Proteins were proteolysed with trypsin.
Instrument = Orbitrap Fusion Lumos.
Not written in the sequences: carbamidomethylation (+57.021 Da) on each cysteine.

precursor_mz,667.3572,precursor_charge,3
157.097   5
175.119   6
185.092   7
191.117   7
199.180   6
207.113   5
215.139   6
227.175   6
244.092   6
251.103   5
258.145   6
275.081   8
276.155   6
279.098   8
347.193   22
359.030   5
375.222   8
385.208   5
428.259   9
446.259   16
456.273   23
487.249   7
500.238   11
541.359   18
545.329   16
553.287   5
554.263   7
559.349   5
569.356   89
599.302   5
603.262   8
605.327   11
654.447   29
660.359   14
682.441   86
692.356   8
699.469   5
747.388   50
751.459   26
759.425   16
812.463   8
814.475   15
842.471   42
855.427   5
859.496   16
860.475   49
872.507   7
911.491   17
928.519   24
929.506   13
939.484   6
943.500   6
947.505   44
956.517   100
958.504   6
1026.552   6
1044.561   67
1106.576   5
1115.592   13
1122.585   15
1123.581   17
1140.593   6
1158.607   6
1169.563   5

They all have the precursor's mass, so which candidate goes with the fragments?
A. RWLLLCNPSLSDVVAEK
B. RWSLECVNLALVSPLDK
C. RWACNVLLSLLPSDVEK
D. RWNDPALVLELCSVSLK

Select A (RWLLLCNPSLSDVVAEK). Counting the matched b and y ions gives 16 for A, 1 for B, 2 for C and 0 for D.

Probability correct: 99%
Peak annotations: y(2) at 276.155, y(3) at 347.193, y(4) at 446.259, y(5) at 545.329, y(6) at 660.359, y(7) at 747.388, y(8) at 860.475, y(9) at 947.505, y(10) at 1044.561, y(11) at 1158.607, b(3) at 456.273, b(4) at 569.356, b(5) at 682.441, b(6) at 842.471, b(7) at 956.517, b(9) at 1140.593, y(2)-H2O at 258.145, y(10)-H2O at 1026.552, b(7)-NH3 at 939.484, b(9)-H2O at 1122.585, b(9)-NH3 at 1123.581, a(4) at 541.359, a(5) at 654.447, a(6) at 814.475, a(7) at 928.519, int PS-CO at 157.097, int PS at 185.092, int LL-CO at 199.180, int LL at 227.175, int CN at 275.081, int PSLS at 385.208, int PSLSD at 500.238, int PSLSDV at 599.302